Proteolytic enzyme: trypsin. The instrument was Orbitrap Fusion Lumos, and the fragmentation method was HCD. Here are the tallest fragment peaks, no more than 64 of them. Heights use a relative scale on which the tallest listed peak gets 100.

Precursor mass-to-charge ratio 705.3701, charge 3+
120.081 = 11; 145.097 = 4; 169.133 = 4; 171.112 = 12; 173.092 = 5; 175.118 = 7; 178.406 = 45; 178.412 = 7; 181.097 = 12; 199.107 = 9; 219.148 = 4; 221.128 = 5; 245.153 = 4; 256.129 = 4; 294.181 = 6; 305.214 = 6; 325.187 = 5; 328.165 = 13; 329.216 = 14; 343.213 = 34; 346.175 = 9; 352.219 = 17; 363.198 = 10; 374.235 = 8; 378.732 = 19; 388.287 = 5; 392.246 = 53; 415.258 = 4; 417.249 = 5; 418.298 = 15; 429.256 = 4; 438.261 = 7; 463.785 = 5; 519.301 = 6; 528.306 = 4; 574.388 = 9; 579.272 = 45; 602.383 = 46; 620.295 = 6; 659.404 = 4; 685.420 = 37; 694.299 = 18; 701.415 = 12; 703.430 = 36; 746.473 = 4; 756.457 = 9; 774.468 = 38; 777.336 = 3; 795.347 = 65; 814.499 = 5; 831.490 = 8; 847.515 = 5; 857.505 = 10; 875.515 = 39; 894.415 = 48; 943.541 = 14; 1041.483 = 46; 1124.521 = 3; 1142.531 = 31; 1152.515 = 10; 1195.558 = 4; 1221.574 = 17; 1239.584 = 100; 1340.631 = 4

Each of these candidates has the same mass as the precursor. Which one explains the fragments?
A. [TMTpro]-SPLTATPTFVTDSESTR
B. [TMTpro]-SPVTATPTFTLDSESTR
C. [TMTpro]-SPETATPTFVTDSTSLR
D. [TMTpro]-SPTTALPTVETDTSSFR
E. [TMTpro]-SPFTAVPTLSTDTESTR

A - [TMTpro]-SPLTATPTFVTDSESTR.

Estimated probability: 0.99
What each peak is:
m/z 175.118: y1
m/z 363.198: y3
m/z 579.272: y5
m/z 694.299: y6
m/z 795.347: y7
m/z 894.415: y8
m/z 1041.483: y9
m/z 1142.531: y10
m/z 1239.584: y11
m/z 620.295: y11 2+
m/z 1340.631: y12
m/z 392.246: b1
m/z 602.383: b3
m/z 703.430: b4
m/z 774.468: b5
m/z 875.515: b6
m/z 346.175: y3-NH3
m/z 777.336: y7-H2O
m/z 1124.521: y10-H2O
m/z 1221.574: y11-H2O
m/z 685.420: b4-H2O
m/z 756.457: b5-H2O
m/z 857.505: b6-H2O
m/z 574.388: a3
m/z 746.473: a5
m/z 847.515: a6
m/z 145.097: internal TA-CO
m/z 171.112: internal TP-CO
m/z 173.092: internal TA
m/z 181.097: internal TP-H2O
m/z 199.107: internal TP
m/z 120.081: imm. F
m/z 305.214: whole tag